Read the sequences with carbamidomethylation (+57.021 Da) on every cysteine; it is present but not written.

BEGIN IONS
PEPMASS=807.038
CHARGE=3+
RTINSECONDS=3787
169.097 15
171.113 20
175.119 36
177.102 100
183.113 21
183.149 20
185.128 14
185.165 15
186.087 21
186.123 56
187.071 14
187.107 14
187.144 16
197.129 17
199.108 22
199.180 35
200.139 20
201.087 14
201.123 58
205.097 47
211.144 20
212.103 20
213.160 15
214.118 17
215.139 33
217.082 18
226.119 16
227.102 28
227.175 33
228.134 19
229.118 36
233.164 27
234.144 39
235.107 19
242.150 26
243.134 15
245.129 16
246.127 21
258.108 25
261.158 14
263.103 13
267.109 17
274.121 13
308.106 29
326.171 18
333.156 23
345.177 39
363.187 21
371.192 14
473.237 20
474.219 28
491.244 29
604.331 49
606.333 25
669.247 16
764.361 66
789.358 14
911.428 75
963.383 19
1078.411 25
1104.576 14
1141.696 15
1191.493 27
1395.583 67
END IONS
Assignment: GFLDFFHETDADIFCIQESK
Estimated probability: 90%
Formula: C110H155N25O35S | Monoisotopic mass: 2418.0838 Da | Bond coverage: 8 of 19 | Neutral mass: 2418.092 Da | Order not fixed by the main ion series: G1-F2, L3-D12, S19-K20
Peak labels:
| m/z | ion |
|---|---|
| 177.10 | a2 |
| 205.10 | b2 |
| 234.14 | y2 |
| 246.13 | y4(2+) |
| 345.18 | y3-H2O |
| 363.19 | y3 |
| 371.19 | int IQE |
| 473.24 | y4-H2O |
| 474.22 | y4-NH3 |
| 491.24 | y4 |
| 604.33 | y5 |
| 764.36 | y6 |
| 911.43 | y7 |
| 1395.58 | b12 |

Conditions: Sample: Roseburia intestinalis L1-82. Conditions of this sample: strain: L1-82; genome: PRJNA30005; medium: YCFA with 0.5% glucose; time: mid-exponential phase. enzyme=trypsin. Recorded with HCD fragmentation (instrument: Q Exactive).